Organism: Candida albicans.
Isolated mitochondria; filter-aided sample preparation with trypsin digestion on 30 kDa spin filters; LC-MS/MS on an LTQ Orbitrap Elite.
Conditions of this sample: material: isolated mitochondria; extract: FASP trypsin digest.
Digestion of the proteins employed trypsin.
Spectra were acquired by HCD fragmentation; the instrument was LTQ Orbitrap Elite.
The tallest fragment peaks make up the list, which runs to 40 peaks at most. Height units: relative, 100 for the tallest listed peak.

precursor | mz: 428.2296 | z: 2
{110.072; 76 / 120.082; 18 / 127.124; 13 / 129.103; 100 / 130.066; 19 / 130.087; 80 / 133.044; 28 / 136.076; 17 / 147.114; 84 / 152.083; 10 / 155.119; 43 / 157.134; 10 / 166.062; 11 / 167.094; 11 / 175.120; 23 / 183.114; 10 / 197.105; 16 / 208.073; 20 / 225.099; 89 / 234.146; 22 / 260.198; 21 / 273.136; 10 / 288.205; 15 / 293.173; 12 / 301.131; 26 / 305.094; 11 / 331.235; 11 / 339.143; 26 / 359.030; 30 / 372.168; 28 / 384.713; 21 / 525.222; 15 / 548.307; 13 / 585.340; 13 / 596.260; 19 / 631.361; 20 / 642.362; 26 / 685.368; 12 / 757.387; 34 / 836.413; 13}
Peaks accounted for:
y1 +K: 147.11
y2 +L: 260.20
y3 +A: 331.24
y5 +NW: 631.36
y6 2+ +H: 384.71
b2 +SH: 225.10
b3 +N: 339.14
b4 +W: 525.22
b5 +A: 596.26
y1-H2O: 129.10
y1-NH3: 130.09
a2: 197.11
internal NW-CO: 273.14
internal NW: 301.13
internal NWA: 372.17
imm H: 110.07
Shortlist: {"SHNWALK": "99%"}
Modifications: none
Monoisotopic mass: 854.4399 Da
Precursor mass error: +5.6 ppm
Explained intensity: 60%
Backbone bonds with an ion: 6 of 6
Protein: Large ribosomal subunit protein eL37 (RPL37B, A0A1D8PF45)
Protein positions: 46-52
Observed mass: 854.445 Da
Stretches of unproven order: none